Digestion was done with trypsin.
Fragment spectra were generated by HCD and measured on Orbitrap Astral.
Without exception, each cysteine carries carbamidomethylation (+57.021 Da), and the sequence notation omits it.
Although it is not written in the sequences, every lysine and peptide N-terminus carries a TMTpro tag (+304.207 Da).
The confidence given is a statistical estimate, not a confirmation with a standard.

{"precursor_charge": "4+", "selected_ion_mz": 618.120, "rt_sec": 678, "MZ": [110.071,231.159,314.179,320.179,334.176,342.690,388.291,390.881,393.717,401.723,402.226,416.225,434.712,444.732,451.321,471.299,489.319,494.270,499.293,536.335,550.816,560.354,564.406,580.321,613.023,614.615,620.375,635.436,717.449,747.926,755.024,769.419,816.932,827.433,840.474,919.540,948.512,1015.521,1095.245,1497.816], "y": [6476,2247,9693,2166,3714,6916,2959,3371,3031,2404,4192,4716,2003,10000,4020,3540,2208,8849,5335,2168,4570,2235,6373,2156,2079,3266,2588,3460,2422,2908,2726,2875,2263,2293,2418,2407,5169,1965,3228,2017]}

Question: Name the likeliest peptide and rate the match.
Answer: GHQGFGVLSVILANHAIK
Posterior probability: 0.99

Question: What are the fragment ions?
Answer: 110.071 = imm(H); 314.179 = b3 2+; 334.176 = b4-NH3 2+; 342.690 = b4 2+; 416.225 = b5 2+; 444.732 = b6 2+; 451.321 = y1; 471.299 = a2; 494.270 = b7 2+; 499.293 = b2; 550.816 = b8 2+; 564.406 = y2; 635.436 = y3; 840.474 = b14-H2O 2+

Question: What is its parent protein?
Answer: E3 ubiquitin-protein ligase UBR4 (UBR4, Q5T4S7), residues 465 to 482.